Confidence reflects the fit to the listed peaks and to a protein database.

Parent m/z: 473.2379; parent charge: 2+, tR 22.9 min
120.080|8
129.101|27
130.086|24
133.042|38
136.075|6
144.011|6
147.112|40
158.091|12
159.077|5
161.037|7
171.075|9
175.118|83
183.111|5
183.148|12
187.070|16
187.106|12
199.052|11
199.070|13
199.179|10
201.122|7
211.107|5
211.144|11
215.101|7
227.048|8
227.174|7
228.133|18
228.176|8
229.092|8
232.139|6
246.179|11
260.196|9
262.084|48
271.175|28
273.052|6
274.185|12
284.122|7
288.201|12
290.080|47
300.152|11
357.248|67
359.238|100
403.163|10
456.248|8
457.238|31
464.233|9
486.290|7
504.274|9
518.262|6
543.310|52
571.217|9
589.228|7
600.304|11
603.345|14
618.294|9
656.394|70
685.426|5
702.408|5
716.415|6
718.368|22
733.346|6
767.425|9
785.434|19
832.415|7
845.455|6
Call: C(+57.02)EIGEPLK
Estimated confidence: 99%
Modified residues: carbamidomethylation on C1
Theoretical neutral mass: 944.4637 Da
Precursor mass error: -2.6 ppm
Cleavages seen: 7 of 7
Taxon: Caenorhabditis elegans
Residues whose order the peaks leave open: none
Peak identities:
* 129.101 = y1-H2O
* 130.086 = y1-NH3
* 133.042 = a1
* 147.112 = y1
* 159.077 = internal GE-CO
* 183.148 = internal PL-CO
* 187.070 = internal GE
* 211.144 = internal PL
* 260.196 = y2
* 262.084 = a2
* 284.122 = internal GEP
* 290.080 = b2
* 300.152 = internal EIG
* 357.248 = y3
* 403.163 = b3
* 464.233 = prec-H2O(2+)
* 486.290 = y4
* 543.310 = y5
* 571.217 = b5-H2O
* 589.228 = b5
* 656.394 = y6
* 767.425 = y7-H2O
* 785.434 = y7

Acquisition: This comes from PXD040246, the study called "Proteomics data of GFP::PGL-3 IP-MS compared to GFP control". Sample organism: Caenorhabditis elegans. Conditions of this sample: material: embryos; treatment: heat stress (26 °C); extract: GFP-Trap immunoprecipitation. Protein digestion was performed with trypsin. Fragmentation: HCD; instrument: Orbitrap Exploris 480.